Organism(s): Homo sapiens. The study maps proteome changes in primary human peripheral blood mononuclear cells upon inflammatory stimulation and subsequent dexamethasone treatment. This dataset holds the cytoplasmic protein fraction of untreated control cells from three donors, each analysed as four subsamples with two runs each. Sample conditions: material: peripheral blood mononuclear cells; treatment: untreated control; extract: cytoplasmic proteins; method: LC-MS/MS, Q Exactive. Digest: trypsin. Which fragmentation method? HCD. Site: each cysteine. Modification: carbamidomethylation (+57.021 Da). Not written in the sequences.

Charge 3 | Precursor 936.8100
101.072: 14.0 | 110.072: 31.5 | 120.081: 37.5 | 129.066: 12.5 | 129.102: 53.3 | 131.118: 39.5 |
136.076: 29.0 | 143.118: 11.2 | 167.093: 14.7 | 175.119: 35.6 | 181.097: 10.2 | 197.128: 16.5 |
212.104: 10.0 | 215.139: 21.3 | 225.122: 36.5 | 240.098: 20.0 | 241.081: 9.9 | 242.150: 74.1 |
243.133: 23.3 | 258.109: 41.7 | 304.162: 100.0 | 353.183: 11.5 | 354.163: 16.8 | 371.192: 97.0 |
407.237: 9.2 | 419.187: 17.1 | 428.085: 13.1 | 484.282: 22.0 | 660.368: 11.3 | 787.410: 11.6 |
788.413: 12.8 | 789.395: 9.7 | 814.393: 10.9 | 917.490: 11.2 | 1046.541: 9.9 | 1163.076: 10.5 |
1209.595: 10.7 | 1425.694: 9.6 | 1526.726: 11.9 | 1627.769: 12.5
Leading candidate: IQEIIEQLDVTTSEYEKEKLN[Deamidated]ER, probability 0.99
Mods: deamidation on N21
Chemical formula: C121H198N30O46
Monoisotopic mass: 2807.4076 Da
Mass error: +0.2 ppm
Explained intensity: 69%
Bond coverage: 14 of 22
Measured neutral mass: 2807.408 Da
Assignments: 101.072 (Imm-Q) | 136.076 (Imm-Y) | 175.119 (y1) | 215.139 (int(EI-CO)) | 225.122 (b2-NH3) | 240.098 (int(QE-H2O)) | 242.150 (b2) | 243.133 (int(EI)) | 258.109 (int(QE)) | 304.162 (y2) | 353.183 (b3-H2O) | 354.163 (b3-NH3) | 371.192 (b3) | 419.187 (y3) | 484.282 (b4) | 660.368 (y5) | 789.395 (y6) | 814.393 (y13(2+)) | 917.490 (y7) | 1046.541 (y8) | 1163.076 (y19(2+)) | 1209.595 (y9) | 1425.694 (y11) | 1526.726 (y12) | 1627.769 (y13)